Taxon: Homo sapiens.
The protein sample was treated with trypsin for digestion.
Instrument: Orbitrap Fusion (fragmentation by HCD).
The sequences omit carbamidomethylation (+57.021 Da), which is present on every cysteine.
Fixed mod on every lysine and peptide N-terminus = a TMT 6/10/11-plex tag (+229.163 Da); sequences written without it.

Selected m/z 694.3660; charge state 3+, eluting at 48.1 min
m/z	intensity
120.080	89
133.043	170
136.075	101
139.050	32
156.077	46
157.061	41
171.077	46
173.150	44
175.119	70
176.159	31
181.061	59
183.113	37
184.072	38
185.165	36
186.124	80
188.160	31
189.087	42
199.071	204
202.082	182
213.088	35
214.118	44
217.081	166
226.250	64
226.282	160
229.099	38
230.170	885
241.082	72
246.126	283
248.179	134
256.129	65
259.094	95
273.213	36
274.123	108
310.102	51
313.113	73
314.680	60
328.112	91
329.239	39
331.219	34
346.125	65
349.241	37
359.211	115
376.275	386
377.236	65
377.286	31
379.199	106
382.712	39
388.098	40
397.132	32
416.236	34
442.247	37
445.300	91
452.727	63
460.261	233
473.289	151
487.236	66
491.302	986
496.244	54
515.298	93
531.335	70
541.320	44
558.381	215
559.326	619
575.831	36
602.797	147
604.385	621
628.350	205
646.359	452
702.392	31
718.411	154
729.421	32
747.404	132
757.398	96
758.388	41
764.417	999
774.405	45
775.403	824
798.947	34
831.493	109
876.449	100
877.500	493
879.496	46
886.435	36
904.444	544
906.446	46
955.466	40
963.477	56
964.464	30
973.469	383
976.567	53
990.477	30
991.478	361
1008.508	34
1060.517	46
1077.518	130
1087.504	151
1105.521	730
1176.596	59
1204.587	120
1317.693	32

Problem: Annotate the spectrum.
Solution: y1 (376.275), y2 (491.302), y3 (604.385), y4 (764.417), y4++ (382.712), y5 (877.500), y6 (976.567), b1 (359.211), b2 (460.261), b3 (559.326), b4 (646.359), b5 (775.403), b6 (904.444), b7 (991.478), b8 (1105.521), b9 (1204.587), y2-H2O (473.289), b2-H2O (442.247), b3-H2O (541.320), b4-H2O (628.350), b5-H2O (757.398), b6-H2O (886.435), b7-H2O (973.469), b8-H2O (1087.504), a1 (331.219), a3 (531.335), a5 (747.404), a6 (876.449), a7 (963.477), a8 (1077.518), a9 (1176.596), internal-SN-H2O (184.072), internal-NV-CO (186.124), internal-SE-CO (189.087), internal-SE-H2O (199.071), internal-SN (202.082), internal-NV (214.118), internal-SE (217.081), internal-EE-H2O (241.082), internal-LC-CO (246.126), internal-EE (259.094), internal-LC (274.123), internal-SEE-H2O (328.112), internal-SEE (346.125), internal-NVLC (487.236), immonium C(cam) (133.043), cleaved tag (230.170)

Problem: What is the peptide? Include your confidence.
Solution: ETVSEESNVLCLS[+27.9949]K
Reliability: fairly confident
Close rivals: none close

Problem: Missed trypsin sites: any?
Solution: Zero.

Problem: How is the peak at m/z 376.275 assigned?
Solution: The peak at m/z 376.275 is y1: the last residue (K), charge 1+.

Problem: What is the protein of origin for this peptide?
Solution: Elongation factor 2 (EEF2, P13639), residues 581 to 594.

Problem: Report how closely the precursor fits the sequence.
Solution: The calculated m/z comes out at 694.3661, for an error of -0.1 ppm.